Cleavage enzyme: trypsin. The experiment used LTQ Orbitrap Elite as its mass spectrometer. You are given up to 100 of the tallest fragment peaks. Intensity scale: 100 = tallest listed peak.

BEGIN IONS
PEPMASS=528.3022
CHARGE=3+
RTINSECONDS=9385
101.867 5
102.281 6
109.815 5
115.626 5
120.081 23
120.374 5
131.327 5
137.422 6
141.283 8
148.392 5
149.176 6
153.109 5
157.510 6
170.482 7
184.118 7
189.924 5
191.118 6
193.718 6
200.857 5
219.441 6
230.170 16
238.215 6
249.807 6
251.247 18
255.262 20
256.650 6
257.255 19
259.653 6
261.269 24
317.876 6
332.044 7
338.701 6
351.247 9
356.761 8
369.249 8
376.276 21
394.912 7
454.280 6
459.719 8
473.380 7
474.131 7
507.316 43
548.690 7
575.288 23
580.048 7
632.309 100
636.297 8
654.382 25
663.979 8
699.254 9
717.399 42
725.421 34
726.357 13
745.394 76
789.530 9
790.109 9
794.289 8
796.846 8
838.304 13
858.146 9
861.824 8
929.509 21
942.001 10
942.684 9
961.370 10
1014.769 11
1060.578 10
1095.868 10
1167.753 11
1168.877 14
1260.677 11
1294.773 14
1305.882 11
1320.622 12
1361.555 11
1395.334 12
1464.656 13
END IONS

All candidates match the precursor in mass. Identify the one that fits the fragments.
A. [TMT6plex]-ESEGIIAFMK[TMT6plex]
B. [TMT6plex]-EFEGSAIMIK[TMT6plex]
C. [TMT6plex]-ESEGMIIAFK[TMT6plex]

A, [TMT6plex]-ESEGIIAFMK[TMT6plex]. b and y ions with a match: 8 for A, 1 for B and 3 for C.

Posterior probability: 99%
Explained peaks:
m/z 632.31: b4
m/z 745.39: b5
m/z 507.32: y2
m/z 717.40: a5
m/z 725.42: y4
m/z 654.38: y3
m/z 120.08: immonium F
m/z 575.29: b3
m/z 929.51: b7
m/z 376.28: y1
m/z 230.17: whole tag